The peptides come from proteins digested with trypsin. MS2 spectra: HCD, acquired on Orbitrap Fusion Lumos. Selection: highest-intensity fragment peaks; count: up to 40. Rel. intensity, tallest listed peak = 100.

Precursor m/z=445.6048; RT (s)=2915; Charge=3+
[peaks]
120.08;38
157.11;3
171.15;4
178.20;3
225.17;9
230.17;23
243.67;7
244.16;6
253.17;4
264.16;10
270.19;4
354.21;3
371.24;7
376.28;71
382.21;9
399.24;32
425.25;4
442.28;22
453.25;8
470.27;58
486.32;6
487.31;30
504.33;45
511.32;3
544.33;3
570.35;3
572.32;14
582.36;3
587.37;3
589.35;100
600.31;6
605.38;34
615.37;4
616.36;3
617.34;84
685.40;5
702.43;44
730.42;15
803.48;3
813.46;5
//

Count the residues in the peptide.
9 residues.

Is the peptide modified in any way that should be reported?
Yes. Present: a TMT 6/10/11-plex tag on K9.

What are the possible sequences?
RLEAFLTQK(tmt) - firm, 99%

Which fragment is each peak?
376.28 y1, 504.33 y2, 605.38 y3, 270.19 b2, 399.24 b3, 470.27 b4, 617.34 b5, 730.42 b6, 486.32 y2-H2O, 487.31 y2-NH3, 244.16 y2-NH3++, 587.37 y3-H2O, 253.17 b2-NH3, 382.21 b3-NH3, 453.25 b4-NH3, 600.31 b5-NH3, 813.46 b7-H2O, 371.24 a3, 442.28 a4, 589.35 a5, 702.43 a6, 120.08 Imm-F, 230.17 whole tag

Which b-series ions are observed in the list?
b2, b3, b4, b5 and b6.

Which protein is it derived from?
Dual specificity mitogen-activated protein kinase kinase 1 (Map2k1, P31938), residues 49 to 57 (shared; other genes: 1).

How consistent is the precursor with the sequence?
Referenced to the computed m/z of 445.6046, the error is +0.4 ppm.